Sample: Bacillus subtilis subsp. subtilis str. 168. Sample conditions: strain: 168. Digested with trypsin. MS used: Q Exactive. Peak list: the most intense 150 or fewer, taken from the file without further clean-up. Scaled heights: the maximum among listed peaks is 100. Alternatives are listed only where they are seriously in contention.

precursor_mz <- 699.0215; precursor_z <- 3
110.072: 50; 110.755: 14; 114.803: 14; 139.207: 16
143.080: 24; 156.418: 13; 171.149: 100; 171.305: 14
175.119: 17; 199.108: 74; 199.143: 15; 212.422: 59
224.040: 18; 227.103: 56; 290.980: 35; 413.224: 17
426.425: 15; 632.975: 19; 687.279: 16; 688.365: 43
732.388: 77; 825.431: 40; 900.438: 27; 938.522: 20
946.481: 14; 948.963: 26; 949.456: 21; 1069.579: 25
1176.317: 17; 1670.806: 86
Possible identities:
* VVPETEEEIMLHNTAVQR - 90%
Mods: none
Theoretical neutral mass: 2094.0416 Da
Mass error: +0.5 ppm
Bond coverage: 8 of 17
Protein match: Uncharacterized acyl-CoA thioester hydrolase YkhA (ykhA, P49851)
Position in protein: 131-148
Stretches of unproven order: T5-I9, N13-Q17
Matched peaks:
110.072: Imm-H
171.149: a2
175.119: y1
199.108: internal PE-CO
199.143: b2
227.103: internal PE
413.224: y7²⁺
632.975: y16³⁺
688.365: y6
825.431: y7
900.438: y15²⁺
938.522: y8
948.963: y16²⁺
949.456: y16²⁺ 13C
1069.579: y9
1670.806: y14